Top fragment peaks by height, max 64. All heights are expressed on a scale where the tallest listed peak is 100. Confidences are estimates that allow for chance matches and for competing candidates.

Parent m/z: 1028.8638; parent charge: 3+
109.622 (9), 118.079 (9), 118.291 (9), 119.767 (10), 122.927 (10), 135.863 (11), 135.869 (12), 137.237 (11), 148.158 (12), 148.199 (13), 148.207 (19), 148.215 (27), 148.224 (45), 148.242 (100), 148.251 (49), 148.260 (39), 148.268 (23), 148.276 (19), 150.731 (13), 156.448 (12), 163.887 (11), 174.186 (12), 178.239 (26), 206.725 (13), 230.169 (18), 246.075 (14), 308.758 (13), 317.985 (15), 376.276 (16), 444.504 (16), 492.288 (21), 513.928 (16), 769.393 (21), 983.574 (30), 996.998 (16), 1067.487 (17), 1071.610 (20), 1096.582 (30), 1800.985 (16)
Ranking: {"[TMT6plex]-EGVYTVFAPTNEAFQAM[Oxidation]PPGELNK[TMT6plex]": "possible, 60%"}
Peaks accounted for:
m/z 230.169: cleaved tag
m/z 376.276: y1
m/z 492.288: y7^2+
m/z 983.574: y7
m/z 1096.582: b8

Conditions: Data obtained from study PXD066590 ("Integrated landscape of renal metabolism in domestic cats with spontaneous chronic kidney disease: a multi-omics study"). This one is from Felis catus. The protease used was trypsin. Instrument | Orbitrap Fusion Lumos.